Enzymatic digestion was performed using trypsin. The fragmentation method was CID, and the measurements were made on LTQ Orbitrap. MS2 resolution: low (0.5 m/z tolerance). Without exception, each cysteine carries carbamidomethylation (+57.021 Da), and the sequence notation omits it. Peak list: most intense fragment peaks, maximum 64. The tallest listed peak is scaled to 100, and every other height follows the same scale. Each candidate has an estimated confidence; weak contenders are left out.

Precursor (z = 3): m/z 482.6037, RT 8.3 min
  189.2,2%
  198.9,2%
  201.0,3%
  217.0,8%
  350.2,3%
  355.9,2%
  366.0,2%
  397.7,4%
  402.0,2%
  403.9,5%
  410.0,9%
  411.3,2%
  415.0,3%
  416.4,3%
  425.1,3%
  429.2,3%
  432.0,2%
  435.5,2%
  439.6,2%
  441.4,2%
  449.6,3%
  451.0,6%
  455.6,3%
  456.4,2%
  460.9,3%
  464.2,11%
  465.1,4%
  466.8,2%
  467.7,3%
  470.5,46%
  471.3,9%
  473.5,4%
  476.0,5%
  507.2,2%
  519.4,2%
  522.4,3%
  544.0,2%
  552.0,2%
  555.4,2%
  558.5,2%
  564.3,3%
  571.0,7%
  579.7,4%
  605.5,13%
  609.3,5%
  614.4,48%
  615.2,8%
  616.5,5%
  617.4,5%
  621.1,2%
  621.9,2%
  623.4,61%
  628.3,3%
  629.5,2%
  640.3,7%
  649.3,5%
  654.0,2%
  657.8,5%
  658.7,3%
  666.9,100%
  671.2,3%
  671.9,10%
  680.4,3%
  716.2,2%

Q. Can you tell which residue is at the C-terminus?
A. It is lysine (K).

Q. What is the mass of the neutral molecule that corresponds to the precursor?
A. 1444.789 Da, the result of (m/z minus 1.00728) times 3.

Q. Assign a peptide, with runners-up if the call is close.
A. ISSNAEKVSTPGKK
Reliability: 99%

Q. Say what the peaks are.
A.
y13²⁺: 666.9
y12²⁺: 623.4
y12-H2O²⁺: 614.4
y12-H2O³⁺: 410.0
y6: 617.4
y4: 429.2

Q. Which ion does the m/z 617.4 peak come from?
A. mz=617.4; ion=y6; description=the last 6 residues (STPGKK), charge 1+

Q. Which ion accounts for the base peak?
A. Assignment for m/z 666.9: y13²⁺, i.e. the last 13 residues (SSNAEKVSTPGKK), charge 2+.

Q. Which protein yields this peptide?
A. Nicotinate phosphoribosyltransferase (C8U37_106171, A0A2T5IMK1), residues 350 to 363.